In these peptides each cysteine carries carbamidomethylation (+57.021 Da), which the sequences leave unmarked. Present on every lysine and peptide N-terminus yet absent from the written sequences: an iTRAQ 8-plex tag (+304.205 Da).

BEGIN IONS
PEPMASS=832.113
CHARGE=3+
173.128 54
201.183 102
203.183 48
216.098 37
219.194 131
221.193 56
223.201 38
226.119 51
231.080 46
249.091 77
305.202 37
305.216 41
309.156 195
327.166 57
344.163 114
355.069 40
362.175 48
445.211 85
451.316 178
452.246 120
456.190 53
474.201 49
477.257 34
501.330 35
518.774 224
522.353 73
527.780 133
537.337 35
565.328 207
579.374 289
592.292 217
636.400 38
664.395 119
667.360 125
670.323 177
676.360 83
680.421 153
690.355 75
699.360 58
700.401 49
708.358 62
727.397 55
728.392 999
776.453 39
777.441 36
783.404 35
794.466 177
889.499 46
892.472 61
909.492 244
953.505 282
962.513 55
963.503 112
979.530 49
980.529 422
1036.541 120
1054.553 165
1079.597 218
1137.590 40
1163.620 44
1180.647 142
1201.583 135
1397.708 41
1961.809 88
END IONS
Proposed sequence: M(ox)IYPQTM(ox)LTVADNTGAK (prob. 99%)
PTMs: oxidation on M1 and oxidation on M7; Formula: C94[13C]14H180N26[15N]2O34S2; Monoisotopic mass: 2493.3069 Da; Precursor neutral mass: 2493.317 Da; Residues the ladder does not order: P4-Q5
Ion assignments: b3 at 728.39, y7 at 980.53, y3 at 579.37, b5 at 953.51, y6 at 909.49, y8 at 1079.60, b2 at 565.33, internal-PQT-H2O at 309.16, y1 at 451.32, y5 at 794.47, b6 at 1054.55, y4 at 680.42, y9 at 1180.65, b7 at 1201.58, b1 at 452.25, b6-H2O at 1036.54, b3-CH4SO at 664.40, internal-TM(ox)L-H2O at 344.16, y7-NH3 at 963.50, internal-TM(ox) at 249.09, y2 at 522.35, y6-NH3 at 892.47, internal-PQT at 327.17, y7-H2O at 962.51, internal-PQ at 226.12, internal-PQTM(ox) at 474.20, a3 at 700.40, internal-TM(ox)L at 362.18, b5-CH4SO at 889.50, internal-TM(ox)-H2O at 231.08, y9-NH3 at 1163.62, b9-H2O at 1397.71, tag ion at 305.22, b7-CH4SO at 1137.59, y5-H2O at 776.45, internal-NT at 216.10, y5-NH3 at 777.44, b2-CH4SO at 501.33, a2 at 537.34

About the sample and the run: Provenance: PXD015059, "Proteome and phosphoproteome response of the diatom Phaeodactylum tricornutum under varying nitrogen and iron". Sample from Phaeodactylum tricornutum. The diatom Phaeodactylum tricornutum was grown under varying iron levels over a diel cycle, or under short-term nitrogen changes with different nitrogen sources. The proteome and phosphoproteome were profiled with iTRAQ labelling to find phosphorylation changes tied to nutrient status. Sample details: material: cells; fraction: fraction 1. Instrument = LTQ Orbitrap Velos.